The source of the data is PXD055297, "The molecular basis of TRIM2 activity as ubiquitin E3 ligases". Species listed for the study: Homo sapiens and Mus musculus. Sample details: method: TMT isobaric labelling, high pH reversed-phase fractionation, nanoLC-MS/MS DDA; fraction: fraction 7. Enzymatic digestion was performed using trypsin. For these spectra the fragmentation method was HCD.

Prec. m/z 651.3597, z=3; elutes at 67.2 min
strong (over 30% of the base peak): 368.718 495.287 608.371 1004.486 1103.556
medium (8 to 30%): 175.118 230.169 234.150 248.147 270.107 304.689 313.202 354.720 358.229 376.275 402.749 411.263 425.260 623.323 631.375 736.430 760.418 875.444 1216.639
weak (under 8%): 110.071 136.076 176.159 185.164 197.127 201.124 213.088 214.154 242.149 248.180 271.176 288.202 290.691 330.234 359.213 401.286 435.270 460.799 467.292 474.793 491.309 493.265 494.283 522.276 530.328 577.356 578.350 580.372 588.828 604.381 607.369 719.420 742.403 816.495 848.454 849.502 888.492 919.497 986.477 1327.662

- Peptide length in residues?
  A total of 14 residues.

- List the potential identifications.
  (+229.16)-QHLQLVEDETELLR
Match confidence: 0.99

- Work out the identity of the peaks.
  - 368.718: b(4)²⁺
- 495.287: b(2)
- 1004.486: y(8)
- 608.371: b(3)
- 1103.556: y(9)
- 425.260: b(5)²⁺
- 875.444: y(7)
- 304.689: b(3)²⁺
- 760.418: y(6)
- 230.169: cleaved tag
- 248.147: b(2)²⁺
- 631.375: y(5)
- 358.229: b(1)
- 736.430: b(4)
- 1216.639: y(10)
- 175.118: y(1)
- 467.292: a(2)
- 242.149: internal LQ
- 401.286: y(3)
- 110.071: imm(H)
- 288.202: y(2)
- 986.477: y(8)-H2O
- 214.154: internal LQ-CO
- 530.328: y(4)
- 330.234: a(1)
- 580.372: a(3)
- 1327.662: y(11)-NH3
- 474.793: b(6)²⁺
- 742.403: y(6)-H2O
- 271.176: y(2)-NH3